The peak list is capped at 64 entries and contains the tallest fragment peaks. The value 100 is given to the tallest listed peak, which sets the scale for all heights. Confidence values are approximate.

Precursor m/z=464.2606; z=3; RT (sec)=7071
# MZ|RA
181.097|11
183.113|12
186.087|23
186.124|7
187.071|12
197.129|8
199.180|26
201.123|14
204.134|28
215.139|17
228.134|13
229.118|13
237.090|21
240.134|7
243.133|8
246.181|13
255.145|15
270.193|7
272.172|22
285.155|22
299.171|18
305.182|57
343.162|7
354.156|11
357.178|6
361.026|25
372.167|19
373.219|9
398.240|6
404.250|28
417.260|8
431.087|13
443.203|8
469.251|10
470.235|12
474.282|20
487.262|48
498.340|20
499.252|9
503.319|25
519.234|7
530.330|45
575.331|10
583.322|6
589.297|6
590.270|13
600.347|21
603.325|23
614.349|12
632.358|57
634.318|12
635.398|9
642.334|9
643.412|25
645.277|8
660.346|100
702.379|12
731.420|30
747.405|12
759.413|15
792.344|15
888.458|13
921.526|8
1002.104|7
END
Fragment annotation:
y(2) 204.13
y(3) 305.18
y(4) 404.25
y(5) 503.32
y(6) 632.36
b(2) 270.19
b(3) 417.26
b(4) 474.28
b(5) 603.33
b(6) 660.35
b(7) 759.41
b(8) 888.46
y(2)-H2O 186.12
y(6)-H2O 614.35
b(6)-H2O 642.33
a(5) 575.33
a(7) 731.42
int GEGV 343.16
Peptide candidates:
1. RLFGEGVEVVTGK, 99%
Mods: none
Calculated monoisotopic mass: 1389.7616 Da
Matched intensity: 40%
Backbone bonds with an ion: 10 of 12
Protein's organism: Chlorobaculum tepidum
Observed mass: 1389.760 Da

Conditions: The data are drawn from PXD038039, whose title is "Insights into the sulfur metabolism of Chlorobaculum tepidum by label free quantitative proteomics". The material is from Chlorobaculum tepidum TLS. The enzyme used for digestion was trypsin. Fragmentation method: HCD.